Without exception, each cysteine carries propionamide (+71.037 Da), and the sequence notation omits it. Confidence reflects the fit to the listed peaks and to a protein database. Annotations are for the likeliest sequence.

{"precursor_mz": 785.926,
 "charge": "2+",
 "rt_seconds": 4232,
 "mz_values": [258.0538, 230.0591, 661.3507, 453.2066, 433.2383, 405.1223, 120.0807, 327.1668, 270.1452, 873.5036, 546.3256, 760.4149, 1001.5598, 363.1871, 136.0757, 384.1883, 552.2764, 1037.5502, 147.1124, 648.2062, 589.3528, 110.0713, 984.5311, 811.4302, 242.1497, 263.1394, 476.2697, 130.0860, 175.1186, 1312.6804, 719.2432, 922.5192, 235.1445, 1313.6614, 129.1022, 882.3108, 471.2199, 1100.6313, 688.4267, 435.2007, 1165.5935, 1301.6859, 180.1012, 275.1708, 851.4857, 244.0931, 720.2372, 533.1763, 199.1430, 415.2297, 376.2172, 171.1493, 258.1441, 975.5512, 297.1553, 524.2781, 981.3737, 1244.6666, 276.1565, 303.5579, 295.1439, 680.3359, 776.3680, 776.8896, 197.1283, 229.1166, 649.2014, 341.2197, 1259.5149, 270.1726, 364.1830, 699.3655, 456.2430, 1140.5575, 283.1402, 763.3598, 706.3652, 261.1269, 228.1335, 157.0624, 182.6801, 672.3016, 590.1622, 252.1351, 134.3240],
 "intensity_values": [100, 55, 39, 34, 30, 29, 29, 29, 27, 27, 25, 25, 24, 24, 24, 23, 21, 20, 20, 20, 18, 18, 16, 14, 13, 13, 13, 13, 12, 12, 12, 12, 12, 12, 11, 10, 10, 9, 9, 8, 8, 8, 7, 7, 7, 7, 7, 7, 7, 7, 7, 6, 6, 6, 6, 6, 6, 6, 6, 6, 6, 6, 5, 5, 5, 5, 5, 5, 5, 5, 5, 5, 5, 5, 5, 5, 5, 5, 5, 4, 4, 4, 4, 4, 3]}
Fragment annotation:
147.11 → y1
275.17 → y2
376.22 → y3
433.24 → y4
546.33 → y5
661.35 → y6
760.41 → y7
873.50 → y8
1001.56 → y9
1100.63 → y10
1244.67 → y12
1301.69 → y13
157.06 → b1
270.15 → b2
327.17 → b3
384.19 → b4
471.22 → b5
811.43 → b8
129.10 → y1-H2O
130.09 → y1-NH3
258.14 → y2-NH3
415.23 → y4-H2O
984.53 → y9-NH3
252.14 → b2-H2O
453.21 → b5-H2O
552.28 → b6-H2O
680.34 → b7-H2O
242.15 → a2
228.13 → internal VQ
229.12 → internal DI
341.22 → internal VQL
456.24 → internal QLVD
Peptide candidates: {"(fo)-QLGGSVQLVDIGTQK": "90%"}
Elemental formula: C67H115N19O24 | Theoretical neutral mass: 1569.8362 Da | Matched intensity: 43%

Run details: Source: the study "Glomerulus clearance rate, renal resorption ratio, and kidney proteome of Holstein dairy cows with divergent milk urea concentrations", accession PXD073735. The sample under study is from Bos taurus. Sample conditions: strain: German Holstein; material: kidney cortex and medulla; medium: total mixed ration, 15% crude protein. Protein digestion was performed with trypsin. Data acquired on Q Exactive HF.